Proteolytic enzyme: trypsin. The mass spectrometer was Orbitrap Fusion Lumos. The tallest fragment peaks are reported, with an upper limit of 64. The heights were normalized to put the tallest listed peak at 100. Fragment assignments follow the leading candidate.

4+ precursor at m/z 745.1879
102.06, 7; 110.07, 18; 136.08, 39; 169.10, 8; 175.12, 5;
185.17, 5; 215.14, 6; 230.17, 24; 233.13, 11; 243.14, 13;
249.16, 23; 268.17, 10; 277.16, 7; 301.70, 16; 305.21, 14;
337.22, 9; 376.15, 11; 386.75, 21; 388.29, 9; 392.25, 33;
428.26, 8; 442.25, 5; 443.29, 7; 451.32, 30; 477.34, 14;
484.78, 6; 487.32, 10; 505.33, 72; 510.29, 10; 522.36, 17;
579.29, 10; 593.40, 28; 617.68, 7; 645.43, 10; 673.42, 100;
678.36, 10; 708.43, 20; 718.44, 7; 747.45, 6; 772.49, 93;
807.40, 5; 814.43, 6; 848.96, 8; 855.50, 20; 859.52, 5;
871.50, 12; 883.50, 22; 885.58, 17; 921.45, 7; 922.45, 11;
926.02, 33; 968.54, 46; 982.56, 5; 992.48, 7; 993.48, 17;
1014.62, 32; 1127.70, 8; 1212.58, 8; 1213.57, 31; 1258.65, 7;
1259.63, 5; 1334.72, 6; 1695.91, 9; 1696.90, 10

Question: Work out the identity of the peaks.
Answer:
451.32  y1 +K[TMTpro]
522.36  y2 +A
593.40  y3 +A
708.43  y4 +D
871.50  y5 +Y
968.54  y6 +P
484.78  y6++
926.02  y11++
617.68  y11+++
982.56  y12++ +I
392.25  b1 +[TMTpro]-S
505.33  b2 +I
673.42  b4 +PA
772.49  b5 +V
885.58  b6 +L
1014.62  b7 +E
1127.70  b8 +I
487.32  b2-H2O
477.34  a2
645.43  a4
169.10  internal PA
215.14  internal LE-CO
243.14  internal LE
268.17  internal PAV
376.15  internal PYD
510.29  internal PAVLE
883.50  internal PSK[TMTpro]EH
102.06  imm E
110.07  imm H
136.08  imm Y
305.21  tag ion

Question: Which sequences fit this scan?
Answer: [TMTpro]-SIPAVLEIPSK[TMTpro]EHPYDAAK[TMTpro] [99%]

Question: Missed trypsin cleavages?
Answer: 1 left uncut: after K11.

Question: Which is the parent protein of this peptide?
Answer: V-type proton ATPase subunit F (Atp6v1f, Q9D1K2), residues 84 to 102.